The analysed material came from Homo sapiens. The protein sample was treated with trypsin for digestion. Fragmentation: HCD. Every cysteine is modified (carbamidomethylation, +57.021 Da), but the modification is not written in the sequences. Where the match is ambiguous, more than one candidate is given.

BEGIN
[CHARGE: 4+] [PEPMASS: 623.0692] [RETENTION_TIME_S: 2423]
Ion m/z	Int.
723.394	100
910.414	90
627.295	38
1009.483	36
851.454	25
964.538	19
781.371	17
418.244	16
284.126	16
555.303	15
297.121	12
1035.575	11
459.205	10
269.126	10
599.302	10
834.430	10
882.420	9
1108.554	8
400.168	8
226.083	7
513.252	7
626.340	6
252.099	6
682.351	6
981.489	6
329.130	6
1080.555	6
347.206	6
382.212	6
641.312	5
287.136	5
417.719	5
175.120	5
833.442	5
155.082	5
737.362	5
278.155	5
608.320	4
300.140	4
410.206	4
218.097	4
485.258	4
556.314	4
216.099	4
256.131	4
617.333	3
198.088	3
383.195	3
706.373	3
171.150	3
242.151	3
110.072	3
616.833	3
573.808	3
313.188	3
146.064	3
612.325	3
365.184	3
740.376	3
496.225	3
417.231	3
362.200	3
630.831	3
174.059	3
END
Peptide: [+42.0106]-MERPAPGEVVMSQAIQPAHATAR (high)
Mass error: +6.5 ppm
Explained intensity: 83%
Backbone bonds with an ion: 16 of 22
Observed mass: 2488.248 Da
Stretches of unproven order: E2-R3, P4-A5, P6-G7, M11-Q13, T21-A22
Peak labels: 110.072 [immonium H], 146.064 [a(1)], 155.082 [int PG], 174.059 [b(1)], 175.120 [y(1)], 198.088 [int SQ-H2O], 216.099 [int SQ], 242.151 [int IQ], 269.126 [int SQA-H2O], 278.155 [y(5)^2], 284.126 [int PGE], 287.136 [int SQA], 313.188 [int QAI], 347.206 [y(3)], 362.200 [y(7)^2], 383.195 [int PGEV], 417.719 [y(8)-NH3^2], 418.244 [y(4)], 459.205 [b(3)], 555.303 [y(5)], 573.808 [y(11)-NH3^2], 599.302 [a(5)], 616.833 [y(12)-H2O^2], 617.333 [y(12)-H2O^2 M+1], 626.340 [y(6)], 627.295 [b(5)], 682.351 [y(13)-H2O^2], 706.373 [y(7)-NH3], 723.394 [y(7)], 781.371 [b(7)], 833.442 [y(8)-H2O], 834.430 [y(8)-NH3], 851.454 [y(8)], 882.420 [a(8)], 910.414 [b(8)], 964.538 [y(9)], 981.489 [a(9)], 1009.483 [b(9)], 1035.575 [y(10)], 1080.555 [a(10)], 1108.554 [b(10)]